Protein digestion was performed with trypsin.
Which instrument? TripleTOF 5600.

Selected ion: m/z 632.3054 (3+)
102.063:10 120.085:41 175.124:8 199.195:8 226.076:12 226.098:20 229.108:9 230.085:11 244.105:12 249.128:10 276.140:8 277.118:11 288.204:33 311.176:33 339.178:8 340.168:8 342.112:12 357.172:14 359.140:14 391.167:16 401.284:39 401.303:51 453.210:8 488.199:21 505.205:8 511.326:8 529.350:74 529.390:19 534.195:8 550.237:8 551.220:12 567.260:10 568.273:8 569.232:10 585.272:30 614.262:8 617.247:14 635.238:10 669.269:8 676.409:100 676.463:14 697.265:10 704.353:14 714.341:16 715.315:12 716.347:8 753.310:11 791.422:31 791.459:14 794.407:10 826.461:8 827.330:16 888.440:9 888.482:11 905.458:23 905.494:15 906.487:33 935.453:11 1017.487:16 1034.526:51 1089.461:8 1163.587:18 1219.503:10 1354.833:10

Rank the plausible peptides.
ENINNFEENDFQILR
ID confidence: near certain, 99%
Not ruled out: none close

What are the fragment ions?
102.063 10 n/a
120.085 41 imm F
175.124 8 y1
199.195 8 n/a
226.076 12 b2-H2O
226.098 20 n/a
229.108 9 n/a
230.085 11 n/a
244.105 12 n/a
249.128 10 int(FE-CO)
276.140 8 int(FQ)
277.118 11 int(FE)
288.204 33 y2
311.176 33 n/a
339.178 8 b3-H2O
340.168 8 n/a
342.112 12 n/a
357.172 14 b3
359.140 14 n/a
391.167 16 int(NFE)
401.284 39 y3
401.303 51 n/a
453.210 8 b4-H2O
488.199 21 n/a
505.205 8 int(NNFE)
511.326 8 n/a
529.350 74 y4
529.390 19 n/a
534.195 8 n/a
550.237 8 n/a
551.220 12 n/a
567.260 10 b5-H2O
568.273 8 n/a
569.232 10 n/a
585.272 30 b5
614.262 8 n/a
617.247 14 n/a
635.238 10 n/a
669.269 8 n/a
676.409 100 y5
676.463 14 n/a
697.265 10 n/a
704.353 14 y11-NH3++
714.341 16 b6-H2O
715.315 12 b6-NH3
716.347 8 n/a
753.310 11 n/a
791.422 31 n/a
791.459 14 y6
794.407 10 n/a
826.461 8 n/a
827.330 16 n/a
888.440 9 y7-NH3
888.482 11 n/a
905.458 23 n/a
905.494 15 y7
906.487 33 n/a
935.453 11 n/a
1017.487 16 y8-NH3
1034.526 51 y8
1089.461 8 n/a
1163.587 18 y9
1219.503 10 b10
1354.833 10 n/a

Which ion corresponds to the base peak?
At m/z 676.409 the ion is y5, which denotes the last 5 residues (FQILR), charge 1+.